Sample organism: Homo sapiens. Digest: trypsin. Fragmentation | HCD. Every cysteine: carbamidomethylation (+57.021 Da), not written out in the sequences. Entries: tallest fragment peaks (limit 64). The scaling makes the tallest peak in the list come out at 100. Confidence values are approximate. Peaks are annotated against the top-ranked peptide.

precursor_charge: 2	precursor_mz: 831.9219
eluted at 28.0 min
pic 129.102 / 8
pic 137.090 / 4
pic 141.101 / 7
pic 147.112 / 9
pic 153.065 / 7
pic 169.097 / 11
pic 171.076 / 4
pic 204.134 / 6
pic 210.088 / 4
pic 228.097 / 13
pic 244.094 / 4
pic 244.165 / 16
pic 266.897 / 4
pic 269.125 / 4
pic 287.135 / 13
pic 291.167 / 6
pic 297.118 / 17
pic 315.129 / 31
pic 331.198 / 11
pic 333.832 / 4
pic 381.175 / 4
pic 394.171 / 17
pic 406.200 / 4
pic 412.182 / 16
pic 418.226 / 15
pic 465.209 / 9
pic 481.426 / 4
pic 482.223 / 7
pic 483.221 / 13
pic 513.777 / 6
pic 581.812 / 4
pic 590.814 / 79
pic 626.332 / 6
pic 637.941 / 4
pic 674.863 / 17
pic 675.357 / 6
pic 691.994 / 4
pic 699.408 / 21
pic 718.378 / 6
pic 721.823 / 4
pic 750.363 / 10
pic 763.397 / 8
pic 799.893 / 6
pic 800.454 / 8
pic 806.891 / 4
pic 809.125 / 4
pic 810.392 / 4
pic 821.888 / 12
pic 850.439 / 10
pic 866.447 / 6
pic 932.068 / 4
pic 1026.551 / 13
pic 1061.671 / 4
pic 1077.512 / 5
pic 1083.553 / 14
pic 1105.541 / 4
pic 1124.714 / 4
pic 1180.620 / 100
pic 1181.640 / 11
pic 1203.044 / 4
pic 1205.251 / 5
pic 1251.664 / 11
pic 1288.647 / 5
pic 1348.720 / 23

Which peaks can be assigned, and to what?
129.10 is y1-H2O, 141.10 is int(PA-CO), 147.11 is y1, 153.07 is b2-H2O, 169.10 is int(PA), 171.08 is b2, 210.09 is b3-H2O, 228.10 is b3, 287.14 is a4, 297.12 is b4-H2O, 315.13 is b4, 331.20 is y3, 381.18 is int(PGPE), 394.17 is b5-H2O, 412.18 is b5, 418.23 is y4, 465.21 is b6-H2O, 482.22 is int(PGPET), 483.22 is b6, 513.78 is y10 2+, 581.81 is y12-H2O 2+, 590.81 is y12 2+, 626.33 is y13 2+, 674.86 is y14 2+, 699.41 is y7, 718.38 is y15 2+, 800.45 is y8, 1026.55 is y10, 1083.55 is y11, 1180.62 is y12, 1251.66 is y13, 1348.72 is y14

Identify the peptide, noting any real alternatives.
[Acetyl]-AGGSPAPGPETPAISPSK
How sure: high
Could also be: n/a

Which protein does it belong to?
Deoxyuridine 5'-triphosphate nucleotidohydrolase, mitochondrial (DUT, P33316), residues 85 to 102.